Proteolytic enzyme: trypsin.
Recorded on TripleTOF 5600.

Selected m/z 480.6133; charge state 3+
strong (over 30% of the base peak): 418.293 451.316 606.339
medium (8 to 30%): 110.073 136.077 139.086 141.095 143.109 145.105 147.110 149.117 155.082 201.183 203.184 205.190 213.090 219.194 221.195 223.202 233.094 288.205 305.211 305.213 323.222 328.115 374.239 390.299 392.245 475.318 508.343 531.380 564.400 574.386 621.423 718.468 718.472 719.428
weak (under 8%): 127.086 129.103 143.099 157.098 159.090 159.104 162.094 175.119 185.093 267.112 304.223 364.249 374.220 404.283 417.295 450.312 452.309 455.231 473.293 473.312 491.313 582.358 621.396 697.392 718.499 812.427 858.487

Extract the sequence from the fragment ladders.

The 3+ precursor ion, m/z 480.6133, has neutral mass 1438.818 Da.

y series, C-terminal end first, starting from the mass of water plus a proton (19.018):
y1 451.316: +432.298 = K(+304.21)
y2 582.358: +131.042 = M
y3 697.392: +115.034 = D
y4 812.427: +115.035 = D
The whole peptide (MH+) lies 627.40 above the last y ion, matching a gap of unknown composition

b ladder, read from the N-terminal end, beginning with a proton (1.007):
b1 418.293: +417.286 = L/I with the terminal +304.21
b2 531.380: +113.087 = L/I
b ion 858.487: +327.107 = a gap of unknown composition
Remaining mass between the last b ion and MH+ - H2O: 563.33 = a mass that would fit K(+304.21) + M

Across the two ladders, b 531.380 to the complement of y 812.427: 97.03 = P

Match = [iTRAQ8plex]-LLPDDMK[iTRAQ8plex], mass (calc.) = 1438.832 Da. These steps cannot tell L from I.

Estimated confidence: secure
Ions assigned: 451.316: y1; 418.293: b1; 531.380: b2; 328.115: internal PDD; 305.213: intact tag; 390.299: a1; 582.358: y2; 697.392: y3; 812.427: y4; 858.487: b5; 455.231: y5++